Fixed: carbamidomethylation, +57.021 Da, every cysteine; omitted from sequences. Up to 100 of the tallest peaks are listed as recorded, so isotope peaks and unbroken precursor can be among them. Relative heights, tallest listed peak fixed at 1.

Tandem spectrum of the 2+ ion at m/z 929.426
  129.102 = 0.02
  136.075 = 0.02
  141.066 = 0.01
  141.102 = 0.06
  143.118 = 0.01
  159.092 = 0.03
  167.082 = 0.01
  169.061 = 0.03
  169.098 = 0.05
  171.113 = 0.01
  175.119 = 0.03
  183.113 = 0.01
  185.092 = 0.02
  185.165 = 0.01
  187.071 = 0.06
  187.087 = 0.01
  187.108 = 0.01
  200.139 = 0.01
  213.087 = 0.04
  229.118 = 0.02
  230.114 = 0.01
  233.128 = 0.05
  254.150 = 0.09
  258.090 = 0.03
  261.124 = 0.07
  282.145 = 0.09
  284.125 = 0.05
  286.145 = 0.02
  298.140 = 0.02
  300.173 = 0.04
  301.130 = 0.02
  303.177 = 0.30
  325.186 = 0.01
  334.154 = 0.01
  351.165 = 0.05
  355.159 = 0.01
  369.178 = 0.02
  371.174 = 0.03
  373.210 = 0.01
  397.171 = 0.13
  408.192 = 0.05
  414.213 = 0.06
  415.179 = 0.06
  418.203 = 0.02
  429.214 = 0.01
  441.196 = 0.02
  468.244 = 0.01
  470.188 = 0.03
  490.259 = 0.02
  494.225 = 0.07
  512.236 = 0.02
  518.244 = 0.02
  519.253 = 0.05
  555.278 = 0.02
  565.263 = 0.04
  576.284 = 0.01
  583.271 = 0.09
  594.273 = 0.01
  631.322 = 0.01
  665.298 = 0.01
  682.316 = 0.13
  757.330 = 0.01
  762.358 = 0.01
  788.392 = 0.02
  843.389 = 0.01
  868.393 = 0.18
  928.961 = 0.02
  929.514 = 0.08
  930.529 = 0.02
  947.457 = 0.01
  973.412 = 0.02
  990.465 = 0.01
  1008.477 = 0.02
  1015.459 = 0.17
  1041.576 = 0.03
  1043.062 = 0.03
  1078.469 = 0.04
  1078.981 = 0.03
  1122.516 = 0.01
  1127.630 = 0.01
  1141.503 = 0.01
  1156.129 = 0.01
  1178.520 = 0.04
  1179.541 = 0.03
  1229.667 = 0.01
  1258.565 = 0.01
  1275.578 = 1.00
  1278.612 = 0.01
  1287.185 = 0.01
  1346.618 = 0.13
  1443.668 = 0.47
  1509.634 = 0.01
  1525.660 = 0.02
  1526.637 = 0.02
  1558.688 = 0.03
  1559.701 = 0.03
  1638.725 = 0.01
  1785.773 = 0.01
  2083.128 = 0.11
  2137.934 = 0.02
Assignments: y(1) (175.119), y(2) (303.177), y(3) (418.203), y(4) (519.253), y(5) (682.316), y(6) (868.393), y(7) (1015.459), y(8) (1178.520), y(9) (1275.578), y(10) (1346.618), y(11) (1443.668), y(12) (1558.688), b(2) (187.071), b(4) (415.179), b(5) (512.236), b(6) (583.271), b(8) (843.389), b(9) (990.465), y(2)-NH3 (286.145), y(5)-NH3 (665.298), y(9)-NH3 (1258.565), b(2)-H2O (169.061), b(3)-H2O (282.145), b(4)-H2O (397.171), b(5)-H2O (494.225), b(6)-H2O (565.263), a(6) (555.278), int(PA-CO) (141.102), int(GI-CO) (143.118), int(PA) (169.098), int(GI) (171.113), int(DP-CO) (185.092), int(DP) (213.087), int(ID) (229.118), int(PY-CO) (233.128), int(PY) (261.124), int(DPA) (284.125), int(FW) (334.154), int(PYF) (408.192), int(PAPY) (429.214), int(PAPYF) (576.284), int(PYFW) (594.273), int(PYFWY) (757.330), int(PAPYFW) (762.358), immonium Y (136.075), immonium W (159.092), y(12) iso1 (1559.701)
Peptide call: EGIDPAPYFWYTDQR, 99%
Modifications: none
Molecular formula: C87H116N20O26
Calculated monoisotopic mass: 1856.8370 Da
Intensity explained: 77%
Bonds covered: 13 of 14
Observed mass: 1856.837 Da

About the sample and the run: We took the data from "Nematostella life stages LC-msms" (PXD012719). Taxon: Nematostella vectensis. Digestion: trypsin. Tandem mass spectra were obtained on Q Exactive. Where isotope peaks gave a fragment's charge, it was converted to its singly charged m/z.